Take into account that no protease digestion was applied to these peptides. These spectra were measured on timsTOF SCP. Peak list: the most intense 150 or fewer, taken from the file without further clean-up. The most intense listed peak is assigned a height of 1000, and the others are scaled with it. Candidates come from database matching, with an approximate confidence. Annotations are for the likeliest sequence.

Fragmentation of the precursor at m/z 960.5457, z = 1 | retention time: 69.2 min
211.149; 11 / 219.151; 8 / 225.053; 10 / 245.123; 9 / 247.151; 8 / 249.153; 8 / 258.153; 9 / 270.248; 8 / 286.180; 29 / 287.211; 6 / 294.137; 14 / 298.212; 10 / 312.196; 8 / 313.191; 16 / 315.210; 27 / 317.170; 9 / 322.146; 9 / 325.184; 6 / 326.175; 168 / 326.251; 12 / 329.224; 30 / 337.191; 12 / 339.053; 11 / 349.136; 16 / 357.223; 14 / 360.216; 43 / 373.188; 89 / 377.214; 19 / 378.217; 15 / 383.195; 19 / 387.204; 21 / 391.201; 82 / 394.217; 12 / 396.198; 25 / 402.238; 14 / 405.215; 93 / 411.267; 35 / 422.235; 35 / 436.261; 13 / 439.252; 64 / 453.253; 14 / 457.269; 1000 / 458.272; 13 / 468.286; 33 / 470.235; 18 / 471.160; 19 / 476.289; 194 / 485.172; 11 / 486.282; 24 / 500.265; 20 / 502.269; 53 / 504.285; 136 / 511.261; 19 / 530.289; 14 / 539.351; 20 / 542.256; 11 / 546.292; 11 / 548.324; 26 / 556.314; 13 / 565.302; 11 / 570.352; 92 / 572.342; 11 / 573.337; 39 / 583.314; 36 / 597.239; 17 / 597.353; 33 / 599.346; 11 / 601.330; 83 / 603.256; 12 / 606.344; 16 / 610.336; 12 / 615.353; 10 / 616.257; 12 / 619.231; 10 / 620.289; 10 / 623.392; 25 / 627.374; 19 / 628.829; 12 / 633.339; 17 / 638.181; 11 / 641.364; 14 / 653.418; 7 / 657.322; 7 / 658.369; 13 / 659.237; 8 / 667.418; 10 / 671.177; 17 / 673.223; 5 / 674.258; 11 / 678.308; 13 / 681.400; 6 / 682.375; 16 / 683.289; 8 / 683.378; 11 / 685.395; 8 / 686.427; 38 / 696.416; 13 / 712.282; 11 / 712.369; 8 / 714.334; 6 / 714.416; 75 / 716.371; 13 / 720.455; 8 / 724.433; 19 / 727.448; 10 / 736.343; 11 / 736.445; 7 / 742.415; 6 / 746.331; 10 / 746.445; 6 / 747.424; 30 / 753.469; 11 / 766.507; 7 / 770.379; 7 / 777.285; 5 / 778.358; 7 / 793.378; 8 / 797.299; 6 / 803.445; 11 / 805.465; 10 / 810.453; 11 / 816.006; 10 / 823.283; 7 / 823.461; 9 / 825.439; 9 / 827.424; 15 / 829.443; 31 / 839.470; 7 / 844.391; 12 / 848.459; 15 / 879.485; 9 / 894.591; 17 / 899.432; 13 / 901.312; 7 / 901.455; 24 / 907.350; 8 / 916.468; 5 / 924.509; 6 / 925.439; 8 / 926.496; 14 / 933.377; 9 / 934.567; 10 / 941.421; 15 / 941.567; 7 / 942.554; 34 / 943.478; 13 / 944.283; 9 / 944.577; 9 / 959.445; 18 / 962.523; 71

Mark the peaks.
211.15	LP internal
219.15	a_2
247.15	b_2
326.18	PLD internal
360.22	y_3
373.19	b_4-18
391.20	b_4
439.25	y_4-18
457.27	y_4
458.27	y_4 M+1
476.29	a_5
486.28	b_5-18
504.29	b_5
570.35	y_5
573.34	a_6
583.31	b_6-18
601.33	b_6
627.37	y_6
686.43	a_7
696.42	b_7-18
714.42	b_7
829.44	b_8
942.55	p-18

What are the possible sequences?
FVSGLPLDI - fairly high

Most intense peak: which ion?
m/z 457.269 is due to y_4, that is, the last 4 residues (PLDI), charge 1+.

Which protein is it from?
RNA-binding protein with multiple splicing (RBPMS, Q93062), residues 27 to 35.